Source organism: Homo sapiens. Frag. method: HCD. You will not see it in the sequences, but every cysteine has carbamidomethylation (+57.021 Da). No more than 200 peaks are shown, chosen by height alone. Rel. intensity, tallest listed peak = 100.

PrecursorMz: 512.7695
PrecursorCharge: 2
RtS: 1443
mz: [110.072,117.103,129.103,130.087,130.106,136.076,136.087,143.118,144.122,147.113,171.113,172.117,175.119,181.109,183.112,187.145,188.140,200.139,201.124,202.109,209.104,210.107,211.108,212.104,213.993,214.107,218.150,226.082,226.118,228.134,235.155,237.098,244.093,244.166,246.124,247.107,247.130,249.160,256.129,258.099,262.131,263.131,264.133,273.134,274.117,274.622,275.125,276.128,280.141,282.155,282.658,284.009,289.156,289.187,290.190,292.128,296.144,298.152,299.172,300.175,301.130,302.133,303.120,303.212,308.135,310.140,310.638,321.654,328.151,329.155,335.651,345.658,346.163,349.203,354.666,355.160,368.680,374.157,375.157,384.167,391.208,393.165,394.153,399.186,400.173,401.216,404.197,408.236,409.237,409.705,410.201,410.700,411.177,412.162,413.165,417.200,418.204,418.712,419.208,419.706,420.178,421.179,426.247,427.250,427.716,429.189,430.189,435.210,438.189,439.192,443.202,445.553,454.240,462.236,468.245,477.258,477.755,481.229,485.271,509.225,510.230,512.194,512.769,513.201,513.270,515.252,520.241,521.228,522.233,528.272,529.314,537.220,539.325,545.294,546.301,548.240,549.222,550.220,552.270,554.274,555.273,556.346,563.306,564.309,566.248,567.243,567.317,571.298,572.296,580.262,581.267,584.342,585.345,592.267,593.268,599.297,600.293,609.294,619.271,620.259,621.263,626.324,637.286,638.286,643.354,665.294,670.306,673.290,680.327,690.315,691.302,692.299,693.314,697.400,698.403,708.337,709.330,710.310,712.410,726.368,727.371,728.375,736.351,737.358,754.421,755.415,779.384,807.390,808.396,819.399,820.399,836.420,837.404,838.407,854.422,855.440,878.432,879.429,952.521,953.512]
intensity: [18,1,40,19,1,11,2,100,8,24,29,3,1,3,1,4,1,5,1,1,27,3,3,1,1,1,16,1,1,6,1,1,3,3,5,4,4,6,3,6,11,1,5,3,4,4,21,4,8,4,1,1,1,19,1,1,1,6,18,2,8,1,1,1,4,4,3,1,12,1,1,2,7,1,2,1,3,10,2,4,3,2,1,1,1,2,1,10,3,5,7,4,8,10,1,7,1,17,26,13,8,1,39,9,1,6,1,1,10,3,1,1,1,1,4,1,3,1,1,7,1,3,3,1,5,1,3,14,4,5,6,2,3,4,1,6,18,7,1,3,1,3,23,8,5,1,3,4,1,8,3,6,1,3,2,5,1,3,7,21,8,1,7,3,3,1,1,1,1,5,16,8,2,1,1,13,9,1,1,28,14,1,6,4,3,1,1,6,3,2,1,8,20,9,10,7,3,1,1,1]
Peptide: AVQYHHAAK, very high, 99%
Chemical formula: C46H69N15O12
Mass error: -0.6 ppm
Explained intensity: 60%
Backbone bonds with an ion: 7 of 8
Protein: Purine nucleoside phosphorylase LACC1 (LACC1, Q8IV20)
Species: Homo sapiens
Order not fixed by the main ion series: A1-V2
Annotation:
mz,ion
147.113,y1
218.150,y2
289.187,y3
426.247,y4
563.306,y5
282.155,y5^2
726.368,y6
854.422,y7
427.716,y7^2
171.113,b2
299.172,b3
462.236,b4
599.297,b5
736.351,b6
368.680,b6^2
807.390,b7
404.197,b7^2
878.432,b8
129.103,y1-18
130.087,y1-17
200.139,y2-18
201.124,y2-17
408.236,y4-18
837.404,y7-17
419.208,y7-17^2
143.118,a2
571.298,a5
512.769,parent^2
181.109,int(HA-28)
209.104,int(HA)
228.134,int(VQ)
247.130,int(HH-28)
264.133,int(QY-28)
273.134,int(YH-28)
275.125,int(HH)
280.141,int(HAA)
292.128,int(QY)
301.130,int(YH)
346.163,int(HHA)
417.200,int(HHAA)
429.189,int(QYH)
438.189,int(YHH)
509.225,int(YHHA)
566.248,int(QYHH)
110.072,imm(H)
136.076,imm(Y)
130.106,y1-18 13C
144.122,a2 13C
172.117,b2 13C
210.107,int(HA) 13C
276.128,int(HH) 13C
282.658,y5^2 13C
290.190,y3 13C
300.175,b3 13C
302.133,int(YH) 13C
409.237,y4-18 13C
418.204,int(HHAA) 13C
419.706,y7-17^2 13C
427.250,y4 13C
430.189,int(QYH) 13C
439.192,int(YHH) 13C
510.230,int(YHHA) 13C
564.309,y5 13C
572.296,a5 13C
727.371,y6 13C
728.375,y6 13C2
737.358,b6 13C
808.396,b7 13C
838.407,y7-17 13C
879.429,b8 13C